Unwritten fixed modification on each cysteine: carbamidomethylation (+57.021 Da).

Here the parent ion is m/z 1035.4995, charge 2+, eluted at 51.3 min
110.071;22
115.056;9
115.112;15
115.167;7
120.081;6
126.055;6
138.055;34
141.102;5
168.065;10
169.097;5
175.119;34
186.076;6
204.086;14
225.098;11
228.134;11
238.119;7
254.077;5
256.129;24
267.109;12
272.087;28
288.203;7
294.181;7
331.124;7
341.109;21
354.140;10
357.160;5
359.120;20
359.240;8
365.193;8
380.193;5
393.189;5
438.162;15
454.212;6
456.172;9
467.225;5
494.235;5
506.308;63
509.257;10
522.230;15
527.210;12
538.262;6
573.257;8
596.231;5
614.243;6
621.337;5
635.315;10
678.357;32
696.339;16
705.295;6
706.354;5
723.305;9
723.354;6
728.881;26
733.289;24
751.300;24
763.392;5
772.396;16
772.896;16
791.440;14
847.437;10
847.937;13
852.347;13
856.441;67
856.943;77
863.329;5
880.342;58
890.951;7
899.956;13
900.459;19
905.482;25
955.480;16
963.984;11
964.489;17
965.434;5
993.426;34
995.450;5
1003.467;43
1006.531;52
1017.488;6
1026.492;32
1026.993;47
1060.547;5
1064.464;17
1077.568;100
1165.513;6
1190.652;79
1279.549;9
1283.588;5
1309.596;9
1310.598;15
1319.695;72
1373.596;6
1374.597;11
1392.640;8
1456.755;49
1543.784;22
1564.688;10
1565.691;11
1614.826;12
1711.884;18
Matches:
#1 [Formyl]-DQSPASHEIATNLGDFALR - 40%
#2 [Formyl]-DQSPASHEIATNLGDFAIR - 40%
Mass alone cannot separate the I and L versions.
Neutral mass: 2068.984 Da
Assigned peaks, assuming the first: Imm-H at 110.071, Imm-F at 120.081, int(PA-CO) at 141.102, int(PA) at 169.097, y1 at 175.119, int(SH) at 225.098, int(NL) at 228.134, int(SPA-H2O) at 238.119, b2-H2O at 254.077, int(SPA) at 256.129, int(HE) at 267.109, b2 at 272.087, y2 at 288.203, a3 at 331.124, b3-H2O at 341.109, int(SHE) at 354.140, b3 at 359.120, y3 at 359.240, int(HEI) at 380.193, int(PASH) at 393.189, b4-H2O at 438.162, b4 at 456.172, int(SHEI) at 467.225, y4 at 506.308, int(PASHE) at 522.230, b5 at 527.210, b6-H2O at 596.231, b6 at 614.243, y5 at 621.337, int(PASHEI) at 635.315, y6 at 678.357, a7 at 723.305, y13++ at 728.881, b7-H2O at 733.289, b7 at 751.300, y14-H2O++ at 763.392, y14++ at 772.396, y14++ iso1 at 772.896, y7 at 791.440, y16-H2O++ at 847.437, y16-H2O++ iso1 at 847.937, a8 at 852.347, y16++ at 856.441, y16++ iso1 at 856.943, b8 at 880.342, y17-H2O++ at 890.951, y17++ at 899.956, y17++ iso1 at 900.459, y8 at 905.482, y18-NH3++ at 955.480, y18++ at 963.984, y18++ iso1 at 964.489, a9 at 965.434, b9 at 993.426, y9 at 1006.531, p-H2O++ at 1026.492, p-NH3++ at 1026.993, y10-NH3 at 1060.547, b10 at 1064.464, y10 at 1077.568, b11 at 1165.513, y11 at 1190.652, b12 at 1279.549, y12 at 1319.695, b13 at 1392.640, y13 at 1456.755, y14 at 1543.784, b15 at 1564.688, b15 iso1 at 1565.691, y15 at 1614.826, y16 at 1711.884

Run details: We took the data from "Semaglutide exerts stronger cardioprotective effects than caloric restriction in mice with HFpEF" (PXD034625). The analysed material came from Mus musculus. Enzyme: trypsin. Fragmentation mode: HCD.